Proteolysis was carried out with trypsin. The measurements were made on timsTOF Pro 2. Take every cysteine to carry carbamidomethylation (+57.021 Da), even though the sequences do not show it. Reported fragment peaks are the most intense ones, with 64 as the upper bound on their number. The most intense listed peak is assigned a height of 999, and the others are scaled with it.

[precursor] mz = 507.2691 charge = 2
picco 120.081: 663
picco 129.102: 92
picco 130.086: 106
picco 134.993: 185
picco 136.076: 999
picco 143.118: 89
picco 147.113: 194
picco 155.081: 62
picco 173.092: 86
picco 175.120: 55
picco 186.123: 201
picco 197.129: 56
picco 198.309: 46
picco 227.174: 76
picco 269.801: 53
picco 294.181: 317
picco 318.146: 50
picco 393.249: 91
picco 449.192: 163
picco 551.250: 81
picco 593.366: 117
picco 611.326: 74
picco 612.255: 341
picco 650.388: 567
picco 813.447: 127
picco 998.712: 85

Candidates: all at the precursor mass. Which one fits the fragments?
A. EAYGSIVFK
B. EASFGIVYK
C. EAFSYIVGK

EAYGSIVFK (A). In terms of matched b and y ions, the counts are 6 for A, 2 for B and 2 for C.

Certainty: almost certain, 99%
Peak annotations: {"immonium F": 120.081, "y1-H2O+": 129.102, "y1-NH3+": 130.086, "immonium Y": 136.076, "y1+": 147.113, "a2+": 173.092, "y2+": 294.181, "y3+": 393.249, "y5+": 593.366, "y6+": 650.388, "y7+": 813.447}